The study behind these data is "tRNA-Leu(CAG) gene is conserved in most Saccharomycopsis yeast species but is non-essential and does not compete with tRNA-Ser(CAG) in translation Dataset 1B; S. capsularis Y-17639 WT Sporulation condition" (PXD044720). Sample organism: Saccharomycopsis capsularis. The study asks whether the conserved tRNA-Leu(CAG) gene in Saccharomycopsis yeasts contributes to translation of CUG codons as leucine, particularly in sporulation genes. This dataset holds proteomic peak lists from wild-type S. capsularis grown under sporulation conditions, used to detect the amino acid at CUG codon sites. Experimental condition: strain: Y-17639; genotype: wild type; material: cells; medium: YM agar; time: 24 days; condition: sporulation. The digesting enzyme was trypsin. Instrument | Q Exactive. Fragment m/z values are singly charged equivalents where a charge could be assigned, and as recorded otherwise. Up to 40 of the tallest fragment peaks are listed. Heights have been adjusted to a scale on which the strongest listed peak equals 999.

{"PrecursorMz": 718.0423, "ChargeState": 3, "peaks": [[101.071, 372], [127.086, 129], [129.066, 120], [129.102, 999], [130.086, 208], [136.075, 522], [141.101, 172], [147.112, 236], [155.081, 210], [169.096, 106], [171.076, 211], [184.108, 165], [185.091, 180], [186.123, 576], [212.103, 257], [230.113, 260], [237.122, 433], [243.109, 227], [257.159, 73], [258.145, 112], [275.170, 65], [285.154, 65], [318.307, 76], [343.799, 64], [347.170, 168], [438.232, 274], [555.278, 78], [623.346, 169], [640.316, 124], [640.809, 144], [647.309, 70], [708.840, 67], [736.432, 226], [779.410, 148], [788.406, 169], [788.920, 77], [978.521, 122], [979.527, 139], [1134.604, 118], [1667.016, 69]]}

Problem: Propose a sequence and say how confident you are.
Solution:
- GATYGKPTNQGVNQLK[+57.0215]YQK (0.90)

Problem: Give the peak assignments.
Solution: 147.11 (y1+) | 275.17 (y2+) | 438.23 (y3+) | 623.35 (y4+) | 736.43 (y5+) | 978.52 (y7+) | 1134.60 (y9+) | 129.07 (b2+) | 230.11 (b3+) | 708.84 (b14++) | 129.10 (y1-H2O+) | 130.09 (y1-NH3+) | 257.16 (y2-H2O+) | 258.15 (y2-NH3+) | 779.41 (y13-NH3++) | 212.10 (b3-H2O+) | 101.07 (a2+) | 186.12 (internal-GK) | 243.11 (internal-NQ) | 285.15 (internal-QGV) | 136.08 (imm. Y) | 979.53 (y7+ M+1)

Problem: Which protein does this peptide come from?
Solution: Ribosomal protein L15 (DASC09_018760, A0AAV5QIP2, Saccharomycopsis crataegensis), residues 78 to 96.